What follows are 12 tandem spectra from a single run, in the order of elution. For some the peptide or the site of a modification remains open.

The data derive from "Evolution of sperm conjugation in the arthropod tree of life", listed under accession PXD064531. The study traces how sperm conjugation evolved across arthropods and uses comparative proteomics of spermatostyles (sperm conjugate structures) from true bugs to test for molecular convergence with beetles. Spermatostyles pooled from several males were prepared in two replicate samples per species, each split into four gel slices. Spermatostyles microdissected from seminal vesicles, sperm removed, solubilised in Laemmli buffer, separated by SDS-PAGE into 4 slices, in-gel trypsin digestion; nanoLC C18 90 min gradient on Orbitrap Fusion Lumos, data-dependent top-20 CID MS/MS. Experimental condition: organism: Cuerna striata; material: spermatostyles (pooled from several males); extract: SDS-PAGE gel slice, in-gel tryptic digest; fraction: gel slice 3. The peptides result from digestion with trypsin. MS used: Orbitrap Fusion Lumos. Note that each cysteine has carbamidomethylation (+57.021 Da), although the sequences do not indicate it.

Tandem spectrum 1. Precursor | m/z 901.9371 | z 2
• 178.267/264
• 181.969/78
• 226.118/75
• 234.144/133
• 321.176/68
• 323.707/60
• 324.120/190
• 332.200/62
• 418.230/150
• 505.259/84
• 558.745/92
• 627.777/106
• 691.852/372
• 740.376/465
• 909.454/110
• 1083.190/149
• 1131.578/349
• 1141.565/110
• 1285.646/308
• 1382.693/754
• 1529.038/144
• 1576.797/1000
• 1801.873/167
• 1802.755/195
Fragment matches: 234.144 (y2), 321.176 (y3), 418.230 (y4), 505.259 (y5), 1285.646 (y13), 1382.693 (y14), 691.852 (y14²⁺), 740.376 (y15²⁺), 1576.797 (y16), 324.120 (b3)
Assignment: (pyro)-QDPPPPSRPSAGQSPSSK
Probability: 90%
Molecular formula: C76H119N23O28 | Calculated monoisotopic mass: 1801.8595 Da | Mass error: +0.1 ppm | Explained intensity: 64% | Bond coverage: 8 of 17 | Measured neutral mass: 1801.860 Da

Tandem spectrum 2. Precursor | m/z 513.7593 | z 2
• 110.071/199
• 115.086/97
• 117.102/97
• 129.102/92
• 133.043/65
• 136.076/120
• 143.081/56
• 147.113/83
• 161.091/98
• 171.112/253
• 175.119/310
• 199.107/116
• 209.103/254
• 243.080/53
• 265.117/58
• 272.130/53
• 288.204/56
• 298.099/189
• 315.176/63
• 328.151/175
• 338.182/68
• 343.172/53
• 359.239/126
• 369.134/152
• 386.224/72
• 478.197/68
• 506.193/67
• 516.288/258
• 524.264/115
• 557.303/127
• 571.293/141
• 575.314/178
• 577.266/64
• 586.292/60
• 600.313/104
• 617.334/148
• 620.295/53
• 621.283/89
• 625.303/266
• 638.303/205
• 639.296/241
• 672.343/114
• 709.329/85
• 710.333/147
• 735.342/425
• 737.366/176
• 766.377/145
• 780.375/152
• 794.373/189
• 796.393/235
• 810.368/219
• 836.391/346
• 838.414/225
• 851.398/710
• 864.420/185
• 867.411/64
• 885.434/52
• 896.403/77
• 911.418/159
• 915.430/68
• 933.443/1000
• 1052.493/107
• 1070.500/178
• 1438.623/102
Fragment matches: 147.113 (y1), 638.303 (y5), 838.414 (y7), 129.102 (y1-H2O), 620.295 (y5-H2O), 621.283 (y5-NH3), 161.091 (a2)
Assignment: TSTVQESFK
Probability: 90%
Molecular formula: C44H71N11O17 | Calculated monoisotopic mass: 1025.5029 Da | Mass error: +1.1 ppm | Explained intensity: 8% | Bond coverage: 3 of 8 | Measured neutral mass: 1025.504 Da
Likely also present: VCHAHPTCSEALR (3+), giving 175.119 (y1), 288.204 (y2), 359.239 (y3), 575.314 (y5), 735.342 (y6), 836.391 (y7), 933.443 (y8), 1070.500 (y9), 1438.623 (y12)

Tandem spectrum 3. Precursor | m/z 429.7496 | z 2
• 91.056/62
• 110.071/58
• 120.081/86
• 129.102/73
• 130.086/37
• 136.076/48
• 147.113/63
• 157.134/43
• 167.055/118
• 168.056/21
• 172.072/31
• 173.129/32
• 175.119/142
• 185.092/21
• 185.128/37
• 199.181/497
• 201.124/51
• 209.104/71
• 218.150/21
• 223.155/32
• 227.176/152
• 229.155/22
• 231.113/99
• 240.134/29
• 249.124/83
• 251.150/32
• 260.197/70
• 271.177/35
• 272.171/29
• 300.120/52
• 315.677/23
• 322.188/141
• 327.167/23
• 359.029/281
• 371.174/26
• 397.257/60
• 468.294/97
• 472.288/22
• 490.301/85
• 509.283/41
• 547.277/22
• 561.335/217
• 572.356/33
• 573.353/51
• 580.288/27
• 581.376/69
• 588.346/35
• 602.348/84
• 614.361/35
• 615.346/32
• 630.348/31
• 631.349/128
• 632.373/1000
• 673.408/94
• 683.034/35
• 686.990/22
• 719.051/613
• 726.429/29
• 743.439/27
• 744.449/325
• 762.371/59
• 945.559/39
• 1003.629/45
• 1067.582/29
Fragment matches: 147.113 (y1), 260.197 (y2), 397.257 (y3), 468.294 (y4), 581.376 (y5), 129.102 (y1-H2O), 130.086 (y1-NH3), 580.288 (b5-H2O), 249.124 (a2), 110.071 (immonium H), 120.081 (immonium F)
Assignment: EFLAHIK via the M+1 peak
Probability: 85%
Molecular formula: C41H64N10O10 | Calculated monoisotopic mass: 856.4807 Da | Explained intensity: 12% | Bond coverage: 5 of 6 | Measured neutral mass: 857.485 Da (M+1 peak)

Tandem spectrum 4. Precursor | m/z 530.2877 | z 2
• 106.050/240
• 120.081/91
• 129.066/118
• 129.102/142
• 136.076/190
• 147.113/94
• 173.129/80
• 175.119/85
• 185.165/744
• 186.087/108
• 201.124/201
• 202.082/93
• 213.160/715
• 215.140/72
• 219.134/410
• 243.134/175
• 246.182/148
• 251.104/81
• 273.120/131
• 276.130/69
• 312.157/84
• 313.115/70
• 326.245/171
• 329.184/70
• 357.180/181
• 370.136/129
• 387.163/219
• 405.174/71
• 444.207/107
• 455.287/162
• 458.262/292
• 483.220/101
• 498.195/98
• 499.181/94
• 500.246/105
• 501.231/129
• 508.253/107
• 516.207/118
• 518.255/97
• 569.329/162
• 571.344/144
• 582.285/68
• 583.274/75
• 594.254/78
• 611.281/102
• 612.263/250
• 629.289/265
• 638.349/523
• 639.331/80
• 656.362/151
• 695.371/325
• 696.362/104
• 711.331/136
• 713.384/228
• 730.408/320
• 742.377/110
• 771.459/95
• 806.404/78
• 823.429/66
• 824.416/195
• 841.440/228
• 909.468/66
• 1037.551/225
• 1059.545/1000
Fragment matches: 106.050 (y1), 219.134 (y2), 213.160 (b2), 326.245 (b3), 455.287 (b4), 569.329 (b5), 656.362 (b6), 713.384 (b7), 841.440 (b8), 201.124 (y2-H2O), 329.184 (y3-H2O), 638.349 (b6-H2O), 639.331 (b6-NH3), 695.371 (b7-H2O), 696.362 (b7-NH3), 823.429 (b8-H2O), 824.416 (b8-NH3), 185.165 (a2), 186.087 (int GQ), 202.082 (int NS), 215.140 (int IE-CO), 243.134 (int IE), 273.120 (int SGQ), 357.180 (int IEN), 387.163 (int NSGQ), 444.207 (int IENS)
Assignment: IVIENSGQLS
Probability: 98%
Molecular formula: C45H78N12O17 | Calculated monoisotopic mass: 1058.5608 Da | Mass error: +0.1 ppm | Explained intensity: 51% | Bond coverage: 8 of 9 | Measured neutral mass: 1058.561 Da

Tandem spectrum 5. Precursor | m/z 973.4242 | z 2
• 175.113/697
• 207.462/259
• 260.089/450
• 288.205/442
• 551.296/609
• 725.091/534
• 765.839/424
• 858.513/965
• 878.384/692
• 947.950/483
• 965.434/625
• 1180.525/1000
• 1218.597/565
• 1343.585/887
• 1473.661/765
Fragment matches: 551.296 (y4), 965.434 (y8), 1180.525 (y10), 1343.585 (y11), 260.089 (b3)
Assignment: SGDLTEYSQSPDDQTFR
Probability: 90%
Molecular formula: C81H120N22O34 | Calculated monoisotopic mass: 1944.8337 Da | Mass error: +0.1 ppm | Explained intensity: 38% | Bond coverage: 5 of 16 | Measured neutral mass: 1944.834 Da

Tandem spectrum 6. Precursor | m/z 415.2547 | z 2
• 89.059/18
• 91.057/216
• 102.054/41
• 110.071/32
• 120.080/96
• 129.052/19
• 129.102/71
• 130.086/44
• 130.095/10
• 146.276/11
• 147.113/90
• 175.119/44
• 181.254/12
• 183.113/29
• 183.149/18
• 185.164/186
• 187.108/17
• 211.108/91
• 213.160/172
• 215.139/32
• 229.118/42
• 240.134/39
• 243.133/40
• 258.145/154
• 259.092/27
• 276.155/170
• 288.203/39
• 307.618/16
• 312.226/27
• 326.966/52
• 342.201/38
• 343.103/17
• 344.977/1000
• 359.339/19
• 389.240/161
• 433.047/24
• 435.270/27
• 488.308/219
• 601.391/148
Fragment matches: 147.113 (y1), 276.155 (y2), 389.240 (y3), 488.308 (y4), 601.391 (y5), 229.118 (b2), 342.201 (b3), 129.102 (y1-H2O), 130.086 (y1-NH3), 258.145 (y2-H2O), 211.108 (b2-H2O), 102.054 (a1), 312.226 (int VIV)
Assignment: (ac)-SVIVIEK
Probability: 95%
Molecular formula: C38H68N8O12 | Calculated monoisotopic mass: 828.4957 Da | Mass error: -1.0 ppm | Explained intensity: 37% | Bond coverage: 5 of 6 | Measured neutral mass: 828.495 Da

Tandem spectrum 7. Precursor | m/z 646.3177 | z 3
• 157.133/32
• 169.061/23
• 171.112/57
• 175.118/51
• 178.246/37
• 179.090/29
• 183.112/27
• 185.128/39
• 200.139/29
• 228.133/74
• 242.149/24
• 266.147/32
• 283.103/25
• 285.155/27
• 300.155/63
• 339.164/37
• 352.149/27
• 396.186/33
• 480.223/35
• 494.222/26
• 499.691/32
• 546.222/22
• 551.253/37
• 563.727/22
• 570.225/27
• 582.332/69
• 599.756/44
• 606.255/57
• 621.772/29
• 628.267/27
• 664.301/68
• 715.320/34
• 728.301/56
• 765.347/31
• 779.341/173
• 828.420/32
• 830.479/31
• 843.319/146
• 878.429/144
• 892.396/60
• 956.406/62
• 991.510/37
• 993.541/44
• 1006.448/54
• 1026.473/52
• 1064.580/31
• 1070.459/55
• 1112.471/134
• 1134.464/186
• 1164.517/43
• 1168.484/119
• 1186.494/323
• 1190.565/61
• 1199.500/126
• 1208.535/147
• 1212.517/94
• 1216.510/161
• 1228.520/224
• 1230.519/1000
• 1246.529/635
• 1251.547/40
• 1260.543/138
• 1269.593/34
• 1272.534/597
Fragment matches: 494.222 (y4), 728.301 (y6), 843.319 (y7), 956.406 (y8), 1070.459 (y9), 171.112 (b2), 300.155 (b3), 200.139 (y2-H2O), 1006.448 (y9-CH4SO), 1190.565 (y11-CH4SO)
Assignment: GIEVQGVALNLDSM(ox)M(ox)EAK
Probability: 90%
Molecular formula: C80H137N21O30S2 | Calculated monoisotopic mass: 1935.9282 Da | Mass error: +1.6 ppm | Explained intensity: 10% | Bond coverage: 7 of 17 | Measured neutral mass: 1935.931 Da

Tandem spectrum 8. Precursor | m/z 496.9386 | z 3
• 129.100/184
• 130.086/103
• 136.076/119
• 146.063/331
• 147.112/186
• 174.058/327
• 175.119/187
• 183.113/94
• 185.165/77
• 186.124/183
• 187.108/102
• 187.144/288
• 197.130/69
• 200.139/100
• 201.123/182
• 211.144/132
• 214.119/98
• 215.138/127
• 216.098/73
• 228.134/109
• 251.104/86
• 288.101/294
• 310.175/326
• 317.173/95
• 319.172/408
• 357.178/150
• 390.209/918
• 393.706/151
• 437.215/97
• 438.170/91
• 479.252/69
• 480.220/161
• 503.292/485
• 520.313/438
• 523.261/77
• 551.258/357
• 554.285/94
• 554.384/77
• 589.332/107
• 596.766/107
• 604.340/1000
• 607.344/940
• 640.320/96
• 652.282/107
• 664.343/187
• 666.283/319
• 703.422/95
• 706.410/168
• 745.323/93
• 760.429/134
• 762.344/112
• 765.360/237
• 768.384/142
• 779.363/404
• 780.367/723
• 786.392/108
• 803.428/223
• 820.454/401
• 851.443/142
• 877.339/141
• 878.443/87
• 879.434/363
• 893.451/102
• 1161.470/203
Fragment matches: 175.119 (y1), 319.172 (y3), 390.209 (y4), 503.292 (y5), 604.340 (y6), 760.429 (y8), 357.178 (b3), 786.392 (b8), 554.285 (b5-NH3), 768.384 (b8-H2O), 216.098 (a2), 228.134 (int AGV)
Assignment: QDLLTSAGVTLAGSR
Probability: 99%
Molecular formula: C62H109N19O23 | Calculated monoisotopic mass: 1487.7944 Da | Mass error: -0.3 ppm | Explained intensity: 27% | Bond coverage: 8 of 14 | Measured neutral mass: 1487.794 Da

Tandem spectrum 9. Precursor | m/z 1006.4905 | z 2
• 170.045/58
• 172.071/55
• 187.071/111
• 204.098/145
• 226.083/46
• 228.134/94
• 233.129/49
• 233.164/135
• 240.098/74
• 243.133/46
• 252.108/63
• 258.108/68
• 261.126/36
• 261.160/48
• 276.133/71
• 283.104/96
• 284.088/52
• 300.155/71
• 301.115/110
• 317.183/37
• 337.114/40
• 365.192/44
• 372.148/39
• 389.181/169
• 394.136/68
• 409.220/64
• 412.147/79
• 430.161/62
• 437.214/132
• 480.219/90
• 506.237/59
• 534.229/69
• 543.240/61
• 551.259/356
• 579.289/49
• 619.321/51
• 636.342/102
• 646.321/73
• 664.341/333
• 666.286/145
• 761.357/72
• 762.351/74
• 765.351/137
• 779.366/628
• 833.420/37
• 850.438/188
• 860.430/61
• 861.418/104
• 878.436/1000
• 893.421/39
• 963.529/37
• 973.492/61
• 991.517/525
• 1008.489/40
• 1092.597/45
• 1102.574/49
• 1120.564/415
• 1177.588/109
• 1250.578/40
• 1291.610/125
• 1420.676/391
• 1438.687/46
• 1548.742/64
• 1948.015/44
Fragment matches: no ion series assigned
Assignment: unidentified
Measured neutral mass: 2010.966 Da

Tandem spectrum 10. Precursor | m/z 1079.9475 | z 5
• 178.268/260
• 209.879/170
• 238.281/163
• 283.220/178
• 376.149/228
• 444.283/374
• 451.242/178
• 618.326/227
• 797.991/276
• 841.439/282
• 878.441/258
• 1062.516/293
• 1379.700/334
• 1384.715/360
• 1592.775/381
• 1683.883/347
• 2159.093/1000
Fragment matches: no ion series assigned
Assignment: no confident match
Measured neutral mass: 5394.701 Da

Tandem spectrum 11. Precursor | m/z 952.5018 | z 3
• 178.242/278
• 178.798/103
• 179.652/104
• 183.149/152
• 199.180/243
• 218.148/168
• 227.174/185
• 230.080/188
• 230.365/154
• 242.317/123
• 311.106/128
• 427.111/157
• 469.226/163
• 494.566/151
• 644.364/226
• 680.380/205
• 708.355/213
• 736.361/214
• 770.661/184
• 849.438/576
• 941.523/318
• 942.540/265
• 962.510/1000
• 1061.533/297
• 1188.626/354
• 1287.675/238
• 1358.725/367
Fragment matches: 218.148 (y2), 941.523 (y9), 227.174 (b2), 849.438 (b8), 962.510 (b9), 1188.626 (b11), 1287.675 (b12), 1358.725 (b13), 199.180 (a2), 469.226 (int PIEE)
Assignment: ILAGELDHLPEVAFYM(ox)VGPIEEVVAK
Probability: 90%
Molecular formula: C132H207N29O39S | Calculated monoisotopic mass: 2854.4827 Da | Mass error: +0.3 ppm | Explained intensity: 53% | Bond coverage: 8 of 25 | Measured neutral mass: 2854.484 Da

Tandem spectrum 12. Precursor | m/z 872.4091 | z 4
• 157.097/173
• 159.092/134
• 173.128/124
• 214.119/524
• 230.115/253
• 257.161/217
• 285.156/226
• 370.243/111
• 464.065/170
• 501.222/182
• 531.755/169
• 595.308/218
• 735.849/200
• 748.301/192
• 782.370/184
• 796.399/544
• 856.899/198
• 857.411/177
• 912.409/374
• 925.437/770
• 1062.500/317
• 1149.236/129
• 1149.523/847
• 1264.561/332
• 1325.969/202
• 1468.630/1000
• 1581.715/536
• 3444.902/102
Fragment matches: 796.399 (y6), 925.437 (y7), 1062.500 (y8), 531.755 (y8²⁺), 1149.523 (y9), 1264.561 (y10), 1468.630 (y12), 1581.715 (y13), 856.899 (y14²⁺), 157.097 (b2), 214.119 (b3), 285.156 (b4), 782.370 (y13-H2O²⁺), 912.409 (y15-NH3²⁺), 257.161 (a4), 230.115 (int TQ), 159.092 (immonium W)
Assignment: GVGAIDPSKDWSANFTQMLGFDSHEFTELMR
Probability: 90%
Molecular formula: C154H228N40O49S2 | Calculated monoisotopic mass: 3485.6020 Da | Mass error: +1.5 ppm | Explained intensity: 79% | Bond coverage: 11 of 30 | Measured neutral mass: 3485.607 Da